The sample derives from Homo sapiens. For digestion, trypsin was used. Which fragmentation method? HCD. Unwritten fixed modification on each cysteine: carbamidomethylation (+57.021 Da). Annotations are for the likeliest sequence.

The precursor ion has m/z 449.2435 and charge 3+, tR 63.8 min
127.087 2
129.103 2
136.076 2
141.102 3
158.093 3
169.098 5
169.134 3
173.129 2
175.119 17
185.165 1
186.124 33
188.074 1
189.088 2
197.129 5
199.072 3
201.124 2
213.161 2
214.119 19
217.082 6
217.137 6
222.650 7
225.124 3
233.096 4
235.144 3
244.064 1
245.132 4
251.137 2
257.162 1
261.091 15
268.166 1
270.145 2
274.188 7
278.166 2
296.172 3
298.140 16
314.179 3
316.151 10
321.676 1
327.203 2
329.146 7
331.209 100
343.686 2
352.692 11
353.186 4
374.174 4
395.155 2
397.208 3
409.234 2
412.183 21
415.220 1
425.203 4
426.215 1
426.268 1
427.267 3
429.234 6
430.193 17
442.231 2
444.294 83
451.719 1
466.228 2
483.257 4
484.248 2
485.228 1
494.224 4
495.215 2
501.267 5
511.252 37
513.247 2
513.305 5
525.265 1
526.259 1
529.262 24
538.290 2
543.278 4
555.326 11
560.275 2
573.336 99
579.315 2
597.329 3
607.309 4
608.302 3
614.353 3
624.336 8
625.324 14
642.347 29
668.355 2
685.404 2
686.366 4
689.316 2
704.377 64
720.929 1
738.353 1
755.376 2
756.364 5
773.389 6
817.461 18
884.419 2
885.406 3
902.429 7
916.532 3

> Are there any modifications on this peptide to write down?
None to report.

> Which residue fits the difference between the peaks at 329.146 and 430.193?
Between the peaks lies a gap of 101.047, matching threonine (T), for which the residue mass is 101.048.

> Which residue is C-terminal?
R, arginine.

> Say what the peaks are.
158.093 is y1-NH3, 173.129 is int. TV-CO, 175.119 is y1, 185.165 is int. VL-CO, 186.124 is a2, 189.088 is int. DT-CO, 199.072 is int. DT-H2O, 201.124 is int. TV, 213.161 is int. VL, 214.119 is b2, 217.082 is int. DT, 217.137 is int. LM-CO, 222.650 is y4++, 233.096 is int. ME-CO, 245.132 is int. LM, 257.162 is y2-NH3, 261.091 is int. ME, 274.188 is y2, 278.166 is y5-H2O++, 298.140 is int. VDT-H2O, 314.179 is y3-NH3, 316.151 is int. VDT, 329.146 is b3, 331.209 is y3, 343.686 is y6-H2O++, 352.692 is y6++, 374.174 is int. LME, 409.234 is y7++, 412.183 is b4-H2O, 415.220 is int. VDTV, 427.267 is y4-NH3, 429.234 is int. DTVL, 430.193 is b4, 444.294 is y4, 501.267 is a5, 511.252 is b5-H2O, 529.262 is b5, 555.326 is y5-H2O, 573.336 is y5, 614.353 is a6, 624.336 is b6-H2O, 625.324 is b6-NH3, 642.347 is b6, 686.366 is y6-H2O, 704.377 is y6, 755.376 is b7-H2O, 756.364 is b7-NH3, 773.389 is b7, 817.461 is y7, 884.419 is b8-H2O, 885.406 is b8-NH3, 902.429 is b8, 916.532 is y8

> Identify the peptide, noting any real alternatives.
NVDTVLMELGVR
P(correct): 0.99

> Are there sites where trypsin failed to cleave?
Missed cleavages: none.

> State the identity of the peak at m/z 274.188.
The peak at m/z 274.188 is assigned to y2, which represents the last 2 residues (VR), charge 1+.

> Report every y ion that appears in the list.
y1, y2, y3, y4, y5, y6, y7 and y8.

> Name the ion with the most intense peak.
At m/z 331.209 the ion is y3, which denotes the last 3 residues (GVR), charge 1+.